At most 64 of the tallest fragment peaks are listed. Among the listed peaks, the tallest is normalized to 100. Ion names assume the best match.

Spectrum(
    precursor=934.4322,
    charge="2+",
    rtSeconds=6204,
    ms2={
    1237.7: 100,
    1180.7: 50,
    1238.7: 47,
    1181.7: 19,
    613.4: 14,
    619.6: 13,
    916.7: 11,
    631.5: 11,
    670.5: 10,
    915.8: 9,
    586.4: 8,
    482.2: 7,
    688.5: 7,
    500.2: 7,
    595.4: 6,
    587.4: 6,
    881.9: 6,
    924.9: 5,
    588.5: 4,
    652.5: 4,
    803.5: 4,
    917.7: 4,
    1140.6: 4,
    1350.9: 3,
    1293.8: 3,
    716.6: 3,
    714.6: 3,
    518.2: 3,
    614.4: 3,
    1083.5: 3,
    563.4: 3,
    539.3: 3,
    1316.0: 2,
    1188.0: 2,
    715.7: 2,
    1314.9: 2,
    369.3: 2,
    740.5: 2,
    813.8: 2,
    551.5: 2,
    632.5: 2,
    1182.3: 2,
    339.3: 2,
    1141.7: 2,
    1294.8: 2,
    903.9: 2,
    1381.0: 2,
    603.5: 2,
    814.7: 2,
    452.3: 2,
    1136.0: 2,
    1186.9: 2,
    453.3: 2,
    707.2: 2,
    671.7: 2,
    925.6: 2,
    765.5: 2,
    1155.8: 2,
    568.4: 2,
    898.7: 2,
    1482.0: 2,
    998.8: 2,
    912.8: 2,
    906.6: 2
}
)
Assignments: 1237.7 y9, 1238.7 y9 13C, 613.4 b6-H2O, 619.6 y9^2, 631.5 b6, 1140.6 y8, 1350.9 y10, 518.2 b5, 614.4 b6-H2O 13C, 740.5 y5, 632.5 b6 13C, 1141.7 y8 13C
Proposed sequence: ISETSLPPD(cam)MYEC(cam)LR
Confidence in the match: doubtful
Not ruled out: ISETSLPPDM(cam)YEC(cam)LR - doubtful
The peaks do not settle the modification site.
Measured neutral mass: 1866.850 Da

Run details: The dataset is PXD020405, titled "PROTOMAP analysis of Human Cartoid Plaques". The sample was obtained from Homo sapiens. The study compares the proteome of ruptured (ulcerated) regions of human carotid atherosclerotic plaques with stable plaque tissue from the same specimens, using the PROTOMAP approach. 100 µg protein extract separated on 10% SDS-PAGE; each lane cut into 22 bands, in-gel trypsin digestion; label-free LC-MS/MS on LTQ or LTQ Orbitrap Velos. The peptides come from proteins digested with trypsin. The spectra were recorded with CID fragmentation. MS2 resolution: low (0.5 m/z tolerance).